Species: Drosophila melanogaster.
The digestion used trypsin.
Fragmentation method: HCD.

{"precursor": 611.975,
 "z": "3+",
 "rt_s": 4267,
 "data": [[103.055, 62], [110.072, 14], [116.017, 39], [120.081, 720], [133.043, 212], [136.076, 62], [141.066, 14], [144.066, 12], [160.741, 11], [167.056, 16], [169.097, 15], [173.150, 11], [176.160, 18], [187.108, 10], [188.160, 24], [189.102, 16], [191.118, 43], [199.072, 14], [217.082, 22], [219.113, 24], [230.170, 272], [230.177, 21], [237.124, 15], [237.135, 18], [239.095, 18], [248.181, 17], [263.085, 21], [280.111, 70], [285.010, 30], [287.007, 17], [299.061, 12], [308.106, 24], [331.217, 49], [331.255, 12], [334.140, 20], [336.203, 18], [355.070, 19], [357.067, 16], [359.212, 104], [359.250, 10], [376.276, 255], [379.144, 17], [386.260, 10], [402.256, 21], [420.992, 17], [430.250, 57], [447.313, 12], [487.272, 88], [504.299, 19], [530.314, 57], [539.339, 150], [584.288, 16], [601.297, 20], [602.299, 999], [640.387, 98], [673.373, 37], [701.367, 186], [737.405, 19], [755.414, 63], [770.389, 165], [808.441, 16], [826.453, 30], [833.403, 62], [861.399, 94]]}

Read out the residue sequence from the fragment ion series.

With a charge of 3+, the precursor at m/z 611.975 amounts to 1832.903 Da as a neutral molecule.

The y series is read from the C-terminus and starts from water plus a proton (19.018):
y1 376.276: +357.258 = K(+229.16)
y2 539.339: +163.063 = Y
y3 640.387: +101.048 = T
y4 755.414: +115.027 = D
y5 826.453: +71.039 = A
From the end of the y ladder to the whole peptide (MH+): 1007.46 = an unassigned stretch

b ladder from the N-terminus, baseline proton = 1.007:
b1 359.212: +358.205 = E with the terminal +229.16
b2 430.250: +71.038 = A
b3 487.272: +57.022 = G
b4 602.299: +115.027 = D
b5 701.367: +99.068 = V
b6 861.399: +160.032 = C(+57.02)

The complement of y 826.453 lies 147.07 from b 861.399: F

Peptide: (tmt)-EAGDVC(cam)FADTYK(tmt) | calculated mass: 1832.902 Da.

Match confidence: confident, 99%
Peak assignments:
imm(F) 120.081
imm(C(cam)) 133.043
imm(Y) 136.076
int(FA-CO) 191.118
int(DT-H2O) 199.072
int(DT) 217.082
int(FA) 219.113
cleaved tag 230.170
int(C(cam)F-CO) 280.111
int(C(cam)F) 308.106
a1 331.217
int(FAD) 334.140
b1 359.212
y1-NH3 359.250
y1 376.276
int(C(cam)FA) 379.144
a2 402.256
b2 430.250
b3 487.272
y2 539.339
b4-H2O 584.288
b4 602.299
y3 640.387
a5 673.373
b5 701.367
y4-H2O 737.405
y4 755.414
y5-H2O 808.441
y5 826.453
a6 833.403
b6 861.399